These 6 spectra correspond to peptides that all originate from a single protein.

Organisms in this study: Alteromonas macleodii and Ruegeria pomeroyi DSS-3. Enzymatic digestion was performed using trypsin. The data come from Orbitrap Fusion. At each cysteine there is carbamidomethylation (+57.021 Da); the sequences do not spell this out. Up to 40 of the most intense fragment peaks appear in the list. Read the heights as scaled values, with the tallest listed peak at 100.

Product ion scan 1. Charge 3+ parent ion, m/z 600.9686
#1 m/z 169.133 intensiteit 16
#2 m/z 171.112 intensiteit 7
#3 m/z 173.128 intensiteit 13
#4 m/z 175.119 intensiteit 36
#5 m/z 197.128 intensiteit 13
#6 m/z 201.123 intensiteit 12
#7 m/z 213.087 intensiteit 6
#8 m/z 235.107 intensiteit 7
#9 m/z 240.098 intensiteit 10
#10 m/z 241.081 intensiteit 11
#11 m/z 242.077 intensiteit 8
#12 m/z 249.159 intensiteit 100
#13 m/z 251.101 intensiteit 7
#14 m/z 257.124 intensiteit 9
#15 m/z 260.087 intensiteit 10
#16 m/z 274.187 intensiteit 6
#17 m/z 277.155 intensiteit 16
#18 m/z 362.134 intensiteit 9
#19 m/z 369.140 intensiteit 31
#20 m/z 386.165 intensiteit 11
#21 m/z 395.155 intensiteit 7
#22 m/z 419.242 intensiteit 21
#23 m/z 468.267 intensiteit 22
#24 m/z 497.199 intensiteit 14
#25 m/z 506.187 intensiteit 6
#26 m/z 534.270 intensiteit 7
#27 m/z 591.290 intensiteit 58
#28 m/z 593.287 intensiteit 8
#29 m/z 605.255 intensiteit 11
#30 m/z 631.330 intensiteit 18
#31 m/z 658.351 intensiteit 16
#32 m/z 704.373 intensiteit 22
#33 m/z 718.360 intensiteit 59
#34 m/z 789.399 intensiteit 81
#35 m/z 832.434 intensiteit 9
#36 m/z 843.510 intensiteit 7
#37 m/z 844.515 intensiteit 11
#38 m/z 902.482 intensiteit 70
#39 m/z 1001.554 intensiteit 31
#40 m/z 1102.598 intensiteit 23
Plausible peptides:
1. YLGSDYTVLASYGHVR	very strong
Identified fragments:
- a2, 249.159
- y7, 789.399
- y8, 902.482
- y6, 718.360
- y1, 175.119
- y9, 1001.554
- y10, 1102.598
- y4, 468.267
- y5, 631.330
- b2, 277.155
- int. TV-CO, 173.128
- int. TV, 201.123
- int. GSD, 260.087
- int. GSD-H2O, 242.077
- int. LG, 171.112
- int. SY, 251.101
- y2, 274.187

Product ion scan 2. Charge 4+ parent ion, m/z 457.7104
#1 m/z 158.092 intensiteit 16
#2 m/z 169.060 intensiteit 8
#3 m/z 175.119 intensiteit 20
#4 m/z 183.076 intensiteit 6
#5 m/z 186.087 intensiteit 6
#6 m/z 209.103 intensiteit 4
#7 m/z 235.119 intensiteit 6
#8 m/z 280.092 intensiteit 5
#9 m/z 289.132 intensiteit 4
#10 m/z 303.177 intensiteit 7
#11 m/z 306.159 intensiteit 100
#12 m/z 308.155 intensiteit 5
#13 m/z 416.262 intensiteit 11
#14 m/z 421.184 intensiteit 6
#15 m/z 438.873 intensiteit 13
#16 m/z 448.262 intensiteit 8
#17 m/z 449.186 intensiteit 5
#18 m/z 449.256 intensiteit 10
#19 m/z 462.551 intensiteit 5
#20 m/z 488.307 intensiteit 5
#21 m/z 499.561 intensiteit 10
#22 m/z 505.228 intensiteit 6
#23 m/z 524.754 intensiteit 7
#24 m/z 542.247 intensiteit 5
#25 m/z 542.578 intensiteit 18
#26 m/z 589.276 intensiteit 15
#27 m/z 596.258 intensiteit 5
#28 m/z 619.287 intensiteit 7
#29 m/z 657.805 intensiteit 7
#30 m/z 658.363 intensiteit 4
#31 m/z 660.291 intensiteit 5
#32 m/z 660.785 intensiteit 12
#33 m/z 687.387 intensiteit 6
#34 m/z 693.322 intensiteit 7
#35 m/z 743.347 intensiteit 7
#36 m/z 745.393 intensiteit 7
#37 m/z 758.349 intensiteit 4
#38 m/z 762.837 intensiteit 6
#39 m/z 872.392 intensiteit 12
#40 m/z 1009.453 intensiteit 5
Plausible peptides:
1. NAQEAHECIRPTDMR	very strong
Identified fragments:
- y2, 306.159
- y1, 175.119
- a2, 158.092
- y9^2, 589.276
- y10^3, 438.873
- b2-NH3, 169.060
- y5, 619.287
- y10^2, 657.805
- y8^2, 524.754
- y11^2, 693.322
- y3, 421.184
- b2, 186.087
- y11^3, 462.551
- int. AH, 209.103
- y2-NH3, 289.132

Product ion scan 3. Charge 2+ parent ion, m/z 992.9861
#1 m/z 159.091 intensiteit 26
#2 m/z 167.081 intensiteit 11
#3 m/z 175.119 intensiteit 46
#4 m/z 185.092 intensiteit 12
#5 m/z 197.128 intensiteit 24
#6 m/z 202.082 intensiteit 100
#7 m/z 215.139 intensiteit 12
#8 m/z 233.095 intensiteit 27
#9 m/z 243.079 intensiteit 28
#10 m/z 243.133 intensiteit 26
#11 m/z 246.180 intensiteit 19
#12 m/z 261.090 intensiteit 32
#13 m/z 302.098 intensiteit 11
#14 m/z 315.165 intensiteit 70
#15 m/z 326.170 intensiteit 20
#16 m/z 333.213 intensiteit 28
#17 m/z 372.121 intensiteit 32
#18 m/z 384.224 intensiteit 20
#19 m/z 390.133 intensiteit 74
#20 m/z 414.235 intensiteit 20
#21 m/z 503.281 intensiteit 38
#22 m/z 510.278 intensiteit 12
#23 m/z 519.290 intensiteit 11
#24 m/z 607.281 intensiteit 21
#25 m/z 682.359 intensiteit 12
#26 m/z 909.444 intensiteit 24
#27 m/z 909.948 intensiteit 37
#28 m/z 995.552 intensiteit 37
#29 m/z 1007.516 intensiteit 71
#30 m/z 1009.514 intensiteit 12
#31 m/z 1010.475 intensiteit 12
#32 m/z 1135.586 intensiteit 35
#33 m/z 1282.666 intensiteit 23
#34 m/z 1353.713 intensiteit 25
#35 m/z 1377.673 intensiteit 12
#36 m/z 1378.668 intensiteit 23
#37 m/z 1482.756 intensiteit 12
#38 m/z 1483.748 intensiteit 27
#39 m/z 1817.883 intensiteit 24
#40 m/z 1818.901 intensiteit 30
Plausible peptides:
1. EMEIEAFKPVEYWSVK	very strong
Identified fragments:
- b3, 390.133
- y8, 1007.516
- b3-H2O, 372.121
- b2, 261.090
- b2-H2O, 243.079
- y3, 333.213
- a2, 233.095
- Imm-W, 159.091
- y11, 1353.713
- y10, 1282.666
- int. PVE, 326.170
- y2, 246.180
- y12, 1482.756
- y5, 682.359
- y4, 519.290

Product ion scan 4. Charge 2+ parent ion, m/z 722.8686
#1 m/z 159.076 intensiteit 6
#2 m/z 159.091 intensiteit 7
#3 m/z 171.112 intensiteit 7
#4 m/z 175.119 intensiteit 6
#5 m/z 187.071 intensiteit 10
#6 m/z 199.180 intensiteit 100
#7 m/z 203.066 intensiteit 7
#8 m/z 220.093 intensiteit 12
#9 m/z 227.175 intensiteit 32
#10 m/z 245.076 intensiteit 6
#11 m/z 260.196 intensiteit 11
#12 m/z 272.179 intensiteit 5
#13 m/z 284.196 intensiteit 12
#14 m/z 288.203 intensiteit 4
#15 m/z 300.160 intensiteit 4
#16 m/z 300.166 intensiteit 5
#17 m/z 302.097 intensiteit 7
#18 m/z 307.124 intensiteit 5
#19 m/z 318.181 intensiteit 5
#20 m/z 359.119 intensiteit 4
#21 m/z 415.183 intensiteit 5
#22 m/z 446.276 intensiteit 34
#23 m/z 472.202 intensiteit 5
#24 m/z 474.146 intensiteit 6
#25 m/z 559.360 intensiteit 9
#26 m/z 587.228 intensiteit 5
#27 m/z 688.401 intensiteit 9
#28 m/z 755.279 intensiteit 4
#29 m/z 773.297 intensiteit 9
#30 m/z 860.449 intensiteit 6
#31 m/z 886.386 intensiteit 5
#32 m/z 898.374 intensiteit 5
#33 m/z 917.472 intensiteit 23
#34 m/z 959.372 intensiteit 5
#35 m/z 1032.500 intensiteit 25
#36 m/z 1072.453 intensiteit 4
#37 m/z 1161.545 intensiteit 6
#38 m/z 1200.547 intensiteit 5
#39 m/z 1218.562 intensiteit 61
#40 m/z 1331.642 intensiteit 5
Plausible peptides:
1. LLGEDGGDEIWLK	very strong
Identified fragments:
- a2, 199.180
- y11, 1218.562
- y3, 446.276
- b2, 227.175
- y9, 1032.500
- y8, 917.472
- b3, 284.196
- y2, 260.196
- int. GE, 187.071
- y4, 559.360
- y5, 688.401
- Imm-W, 159.091
- int. LG, 171.112
- int. GED, 302.097
- y7, 860.449
- y10, 1161.545
- int. GE-CO, 159.076
- int. ED, 245.076
- int. LGED, 415.183
- y12, 1331.642
- y11-H2O, 1200.547
- int. GEDG, 359.119

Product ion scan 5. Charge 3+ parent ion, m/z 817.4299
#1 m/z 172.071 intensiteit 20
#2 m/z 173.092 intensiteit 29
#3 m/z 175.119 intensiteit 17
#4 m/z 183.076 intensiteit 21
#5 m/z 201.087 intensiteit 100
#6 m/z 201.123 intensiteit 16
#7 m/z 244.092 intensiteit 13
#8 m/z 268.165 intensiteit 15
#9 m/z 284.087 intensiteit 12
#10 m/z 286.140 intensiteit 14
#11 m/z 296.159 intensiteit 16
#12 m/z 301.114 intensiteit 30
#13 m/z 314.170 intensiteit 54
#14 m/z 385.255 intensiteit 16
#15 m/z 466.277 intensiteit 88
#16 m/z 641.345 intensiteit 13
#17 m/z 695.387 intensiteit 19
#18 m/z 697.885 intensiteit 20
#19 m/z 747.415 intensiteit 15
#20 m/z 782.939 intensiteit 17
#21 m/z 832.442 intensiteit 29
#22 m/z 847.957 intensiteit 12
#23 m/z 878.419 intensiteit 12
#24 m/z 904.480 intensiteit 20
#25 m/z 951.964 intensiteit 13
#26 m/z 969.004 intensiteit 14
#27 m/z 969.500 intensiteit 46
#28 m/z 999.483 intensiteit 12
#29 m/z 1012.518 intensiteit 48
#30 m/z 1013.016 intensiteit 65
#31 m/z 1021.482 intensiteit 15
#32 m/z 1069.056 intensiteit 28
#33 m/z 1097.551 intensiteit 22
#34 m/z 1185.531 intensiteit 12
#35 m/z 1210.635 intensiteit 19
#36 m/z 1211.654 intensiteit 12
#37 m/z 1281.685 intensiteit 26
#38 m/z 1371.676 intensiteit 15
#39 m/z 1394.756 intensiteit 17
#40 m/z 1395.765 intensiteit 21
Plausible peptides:
1. EAILSENEAVLALQHHTQPPPR	very strong
Identified fragments:
- b2, 201.087
- y4, 466.277
- y18^2 13C, 1013.016
- b3, 314.170
- y18^2, 1012.518
- y8, 969.500
- a2, 173.092
- y7, 832.442
- y19^2, 1069.056
- y11, 1281.685
- y9, 1097.551
- y12 13C, 1395.765
- b2-H2O, 183.076
- y16^2, 904.480
- y12^2, 697.885
- y10, 1210.635
- y6, 695.387
- y12, 1394.756
- y14^2, 782.939
- y1, 175.119
- b3-H2O, 296.159
- int. LS, 201.123
- y13^2, 747.415
- y17^2, 969.004
- y11^2, 641.345
- int. EN, 244.092

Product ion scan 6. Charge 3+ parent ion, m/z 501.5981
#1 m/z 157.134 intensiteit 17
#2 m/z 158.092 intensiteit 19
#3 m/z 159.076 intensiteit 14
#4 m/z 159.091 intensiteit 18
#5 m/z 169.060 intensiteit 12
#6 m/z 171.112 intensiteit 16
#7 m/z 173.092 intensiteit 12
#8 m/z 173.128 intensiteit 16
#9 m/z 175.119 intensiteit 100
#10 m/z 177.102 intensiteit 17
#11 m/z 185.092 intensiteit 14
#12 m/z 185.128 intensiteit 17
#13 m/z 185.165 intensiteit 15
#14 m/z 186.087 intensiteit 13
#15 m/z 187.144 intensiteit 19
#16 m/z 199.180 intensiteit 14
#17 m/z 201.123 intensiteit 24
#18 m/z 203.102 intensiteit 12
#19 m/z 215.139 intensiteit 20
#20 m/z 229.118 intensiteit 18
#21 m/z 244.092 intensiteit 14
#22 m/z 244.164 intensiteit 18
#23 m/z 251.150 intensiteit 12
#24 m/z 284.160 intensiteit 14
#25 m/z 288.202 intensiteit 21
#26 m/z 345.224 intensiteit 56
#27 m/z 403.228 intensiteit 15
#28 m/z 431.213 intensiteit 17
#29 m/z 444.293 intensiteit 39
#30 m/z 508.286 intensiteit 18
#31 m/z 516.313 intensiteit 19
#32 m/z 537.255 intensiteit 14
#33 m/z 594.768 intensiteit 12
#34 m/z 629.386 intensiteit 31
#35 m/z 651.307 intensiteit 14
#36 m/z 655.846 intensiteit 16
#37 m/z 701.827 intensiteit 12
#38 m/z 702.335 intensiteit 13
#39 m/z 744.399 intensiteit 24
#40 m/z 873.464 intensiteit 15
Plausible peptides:
1. TTVEIGSADGQVGLR	very strong
Identified fragments:
- y1, 175.119
- y3, 345.224
- y4, 444.293
- y7, 744.399
- y2, 288.202
- y1-NH3, 158.092
- b4, 431.213
- b2-H2O, 185.092
- int. ADG, 244.092
- b3-H2O, 284.160
- b2, 203.102

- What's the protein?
  DNA topoisomerase 1 (topA, Q5LNX4, Ruegeria pomeroyi).

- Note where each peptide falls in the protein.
  YLGSDYTVLASYGHVR (18-33), EMEIEAFKPVEYWSVK (182-197), NAQEAHECIRPTDMR (338-352), TTVEIGSADGQVGLR (389-403), EAILSENEAVLALQHHTQPPPR (471-492), LLGEDGGDEIWLK (671-683).

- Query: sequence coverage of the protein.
  Sequence coverage is 11% (97 of 880 residues).